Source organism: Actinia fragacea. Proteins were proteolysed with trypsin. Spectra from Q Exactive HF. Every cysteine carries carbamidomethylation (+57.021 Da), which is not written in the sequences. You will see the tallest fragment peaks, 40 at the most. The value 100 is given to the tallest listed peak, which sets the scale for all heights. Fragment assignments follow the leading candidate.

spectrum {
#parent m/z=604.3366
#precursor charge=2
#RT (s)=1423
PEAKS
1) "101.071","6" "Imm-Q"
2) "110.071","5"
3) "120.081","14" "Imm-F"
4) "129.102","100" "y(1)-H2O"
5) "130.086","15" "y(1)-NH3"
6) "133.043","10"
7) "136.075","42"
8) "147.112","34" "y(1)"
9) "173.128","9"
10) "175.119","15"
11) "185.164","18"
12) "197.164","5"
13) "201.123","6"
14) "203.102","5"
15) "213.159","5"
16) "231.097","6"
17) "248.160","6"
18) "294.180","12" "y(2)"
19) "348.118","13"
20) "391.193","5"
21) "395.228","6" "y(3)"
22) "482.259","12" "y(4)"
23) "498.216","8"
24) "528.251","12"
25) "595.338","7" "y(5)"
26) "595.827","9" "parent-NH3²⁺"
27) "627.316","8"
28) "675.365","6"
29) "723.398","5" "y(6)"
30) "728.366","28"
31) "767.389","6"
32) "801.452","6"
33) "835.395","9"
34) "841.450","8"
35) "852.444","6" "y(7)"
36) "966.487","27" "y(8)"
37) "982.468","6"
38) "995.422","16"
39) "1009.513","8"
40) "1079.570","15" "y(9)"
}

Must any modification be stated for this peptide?
No modification to report.

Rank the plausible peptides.
* KLNEQISTFK (0.99)
Looks chimeric with: DSYITVHTDR/2 at m/z 603.79, with 175.119: y(1), 391.193: y(3), 528.251: y(4), 627.316: y(5), 728.366: y(6), 841.450: y(7)